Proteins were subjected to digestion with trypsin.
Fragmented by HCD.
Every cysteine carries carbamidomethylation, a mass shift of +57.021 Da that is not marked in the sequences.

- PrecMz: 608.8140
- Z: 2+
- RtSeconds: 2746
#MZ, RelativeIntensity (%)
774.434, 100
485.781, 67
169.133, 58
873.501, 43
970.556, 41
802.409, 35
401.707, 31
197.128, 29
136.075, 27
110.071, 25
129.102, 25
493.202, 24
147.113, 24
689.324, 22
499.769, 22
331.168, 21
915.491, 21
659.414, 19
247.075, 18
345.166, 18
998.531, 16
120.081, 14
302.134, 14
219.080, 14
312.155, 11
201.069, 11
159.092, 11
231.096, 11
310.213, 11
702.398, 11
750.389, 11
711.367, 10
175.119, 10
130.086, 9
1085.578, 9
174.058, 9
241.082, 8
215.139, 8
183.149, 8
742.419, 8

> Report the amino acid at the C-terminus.
Lysine [K].

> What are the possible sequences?
MDPVDGTQLLK
Confidence: 99%

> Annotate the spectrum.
{"y1": 147.11, "y6": 659.41, "y7": 774.43, "y8": 873.50, "y9": 970.56, "y9^2": 485.78, "y10": 1085.58, "b2": 247.08, "y1-H2O": 129.10, "y1-NH3": 130.09, "a2": 219.08, "internal DPV": 312.16}